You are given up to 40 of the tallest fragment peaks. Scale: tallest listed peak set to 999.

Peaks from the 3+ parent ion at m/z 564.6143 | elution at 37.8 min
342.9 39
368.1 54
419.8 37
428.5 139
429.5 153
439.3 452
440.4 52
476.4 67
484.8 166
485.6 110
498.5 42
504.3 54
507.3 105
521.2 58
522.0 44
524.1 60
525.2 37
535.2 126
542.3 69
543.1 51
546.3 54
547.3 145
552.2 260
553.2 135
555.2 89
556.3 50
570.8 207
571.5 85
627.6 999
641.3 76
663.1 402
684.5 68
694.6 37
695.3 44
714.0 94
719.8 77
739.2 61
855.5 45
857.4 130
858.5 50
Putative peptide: [Gln->pyro-Glu]-QAANAIGDIGNHC[Carbamidomethyl]IVR
Probability correct: 99%
Modifications: cyclisation to pyroglutamate on the N-terminus and carbamidomethylation on C13
Precursor error: +0.1 ppm
Bonds covered: 8 of 15
Assigned peaks:
342.9 39 ?
368.1 54 b4
419.8 37 ?
428.5 139 y7^2+
429.5 153 ?
439.3 452 b5
440.4 52 b5 iso1
476.4 67 ?
484.8 166 y8^2+
485.6 110 ?
498.5 42 ?
504.3 54 ?
507.3 105 ?
521.2 58 ?
522.0 44 ?
524.1 60 ?
525.2 37 ?
535.2 126 b6-NH3
542.3 69 y9^2+
543.1 51 ?
546.3 54 ?
547.3 145 y4
552.2 260 b6
553.2 135 ?
555.2 89 ?
556.3 50 ?
570.8 207 y10^2+
571.5 85 ?
627.6 999 y11^2+
641.3 76 ?
663.1 402 y12^2+
684.5 68 y5
694.6 37 ?
695.3 44 ?
714.0 94 ?
719.8 77 ?
739.2 61 ?
855.5 45 y7
857.4 130 ?
858.5 50 ?

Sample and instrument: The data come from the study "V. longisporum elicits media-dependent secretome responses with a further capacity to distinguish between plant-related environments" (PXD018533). The biological material was derived from Verticillium longisporum. The sample: strain: Vl43; material: culture supernatant (exoproteome); medium: simulated xylem medium; time: 4 days in test medium after 4 days pre-culture. Proteolytic enzyme: trypsin. Acquired on LTQ Orbitrap Velos with CID. Fragments were measured at unit resolution, so match them within 0.5 m/z.